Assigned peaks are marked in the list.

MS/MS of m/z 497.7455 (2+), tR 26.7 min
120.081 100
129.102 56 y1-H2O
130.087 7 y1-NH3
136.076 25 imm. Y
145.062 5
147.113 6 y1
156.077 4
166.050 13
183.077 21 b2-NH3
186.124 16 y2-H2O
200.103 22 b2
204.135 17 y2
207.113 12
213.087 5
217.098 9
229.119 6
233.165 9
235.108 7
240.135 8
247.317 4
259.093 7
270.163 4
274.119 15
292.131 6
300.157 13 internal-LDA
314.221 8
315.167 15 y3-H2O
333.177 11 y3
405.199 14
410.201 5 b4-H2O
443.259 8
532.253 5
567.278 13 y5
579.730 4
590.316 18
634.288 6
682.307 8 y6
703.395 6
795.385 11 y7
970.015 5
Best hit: AQLDAYEGK [99%]
Elemental formula: C43H67N11O16
Monoisotopic mass: 993.4767 Da
Explained intensity: 46%
Cleavages seen: 6 of 8
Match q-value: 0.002

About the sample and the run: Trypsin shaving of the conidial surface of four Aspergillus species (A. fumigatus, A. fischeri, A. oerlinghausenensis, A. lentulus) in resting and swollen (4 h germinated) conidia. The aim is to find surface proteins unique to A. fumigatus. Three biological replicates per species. Sample details: material: conidial surface peptides (trypsin shaving); medium: potato dextrose agar. Proteins were subjected to digestion with trypsin. The experiment used Q Exactive HF as its mass spectrometer.